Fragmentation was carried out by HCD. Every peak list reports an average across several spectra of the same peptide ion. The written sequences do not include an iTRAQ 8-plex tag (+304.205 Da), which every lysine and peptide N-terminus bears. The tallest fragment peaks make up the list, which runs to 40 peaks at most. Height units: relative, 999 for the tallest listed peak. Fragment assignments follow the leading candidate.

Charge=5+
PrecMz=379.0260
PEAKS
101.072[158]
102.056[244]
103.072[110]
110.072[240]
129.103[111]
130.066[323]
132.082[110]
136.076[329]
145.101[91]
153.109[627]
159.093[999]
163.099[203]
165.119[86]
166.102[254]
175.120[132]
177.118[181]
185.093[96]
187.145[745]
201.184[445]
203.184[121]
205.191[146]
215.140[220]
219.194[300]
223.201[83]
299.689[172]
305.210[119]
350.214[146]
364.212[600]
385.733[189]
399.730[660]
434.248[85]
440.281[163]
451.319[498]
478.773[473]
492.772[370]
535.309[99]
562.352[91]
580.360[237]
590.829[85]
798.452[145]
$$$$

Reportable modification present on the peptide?
No, none.

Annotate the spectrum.
451.32 [y1 +K]; 580.36 [y2 +E]; 299.69 [b2++ +RH]; 364.21 [b3++ +E]; 798.45 [b4 +A]; 399.73 [b4++]; 492.77 [b5++ +W]; 562.35 [y2-H2O]; 590.83 [b7-H2O++]; 102.06 [imm(E)]; 110.07 [imm(H)]; 159.09 [imm(W)]; 305.21 [cleaved tag]

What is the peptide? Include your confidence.
RHEAWITLEK, 0.99